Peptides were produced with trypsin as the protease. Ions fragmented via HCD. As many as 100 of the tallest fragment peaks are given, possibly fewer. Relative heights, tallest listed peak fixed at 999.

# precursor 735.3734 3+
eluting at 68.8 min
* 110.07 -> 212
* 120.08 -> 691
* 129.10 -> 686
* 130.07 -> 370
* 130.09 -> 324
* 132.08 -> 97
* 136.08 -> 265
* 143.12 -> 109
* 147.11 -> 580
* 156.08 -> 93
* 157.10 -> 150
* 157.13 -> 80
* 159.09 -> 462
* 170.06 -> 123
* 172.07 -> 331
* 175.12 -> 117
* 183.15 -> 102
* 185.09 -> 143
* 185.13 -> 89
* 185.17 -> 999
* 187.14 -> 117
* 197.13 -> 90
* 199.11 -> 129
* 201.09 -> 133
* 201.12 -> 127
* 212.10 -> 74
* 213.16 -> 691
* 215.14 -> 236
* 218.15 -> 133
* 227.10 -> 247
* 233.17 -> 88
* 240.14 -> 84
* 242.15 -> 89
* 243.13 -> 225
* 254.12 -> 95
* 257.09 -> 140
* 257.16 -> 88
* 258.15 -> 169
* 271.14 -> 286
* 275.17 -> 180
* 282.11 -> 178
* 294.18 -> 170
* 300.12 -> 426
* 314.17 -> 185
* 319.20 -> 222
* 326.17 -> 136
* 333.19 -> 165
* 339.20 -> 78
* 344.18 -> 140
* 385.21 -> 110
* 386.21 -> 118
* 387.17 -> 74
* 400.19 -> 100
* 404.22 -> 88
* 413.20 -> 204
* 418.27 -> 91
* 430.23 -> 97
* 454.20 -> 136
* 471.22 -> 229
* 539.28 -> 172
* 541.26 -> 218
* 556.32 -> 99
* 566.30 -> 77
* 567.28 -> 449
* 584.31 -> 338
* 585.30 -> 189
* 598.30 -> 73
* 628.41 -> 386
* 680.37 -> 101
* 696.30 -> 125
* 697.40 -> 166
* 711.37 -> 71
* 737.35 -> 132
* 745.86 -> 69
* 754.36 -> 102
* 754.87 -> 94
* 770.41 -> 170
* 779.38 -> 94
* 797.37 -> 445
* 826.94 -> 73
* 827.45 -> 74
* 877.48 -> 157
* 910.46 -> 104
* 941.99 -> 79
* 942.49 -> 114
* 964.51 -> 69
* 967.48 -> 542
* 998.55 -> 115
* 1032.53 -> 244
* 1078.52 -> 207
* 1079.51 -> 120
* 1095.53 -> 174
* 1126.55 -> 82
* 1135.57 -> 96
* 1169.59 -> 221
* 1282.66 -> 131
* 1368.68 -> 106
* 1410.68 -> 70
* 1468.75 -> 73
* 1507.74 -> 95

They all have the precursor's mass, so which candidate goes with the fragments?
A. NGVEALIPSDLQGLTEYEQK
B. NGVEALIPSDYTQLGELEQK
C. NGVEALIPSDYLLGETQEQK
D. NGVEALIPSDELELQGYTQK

Option A.

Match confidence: confident
Peak identities: 147.11 -> y1; 275.17 -> y2; 404.22 -> y3; 567.28 -> y4; 797.37 -> y6; 910.46 -> y7; 967.48 -> y8; 1095.53 -> y9; 1410.68 -> y12; 1507.74 -> y13; 754.36 -> y13²⁺; 172.07 -> b2; 271.14 -> b3; 400.19 -> b4; 471.22 -> b5; 584.31 -> b6; 697.40 -> b7; 129.10 -> y1-H2O; 130.09 -> y1-NH3; 257.16 -> y2-H2O; 258.15 -> y2-NH3; 386.21 -> y3-H2O; 1078.52 -> y9-NH3; 745.86 -> y13-NH3²⁺; 254.12 -> b3-NH3; 454.20 -> b5-NH3; 566.30 -> b6-H2O; 680.37 -> b7-NH3; 282.11 -> int PSD-H2O; 300.12 -> int PSD; 314.17 -> int EAL; 326.17 -> int LTE-H2O; 344.18 -> int LTE; 413.20 -> int IPSD; 541.26 -> int PSDLQ; 136.08 -> imm Y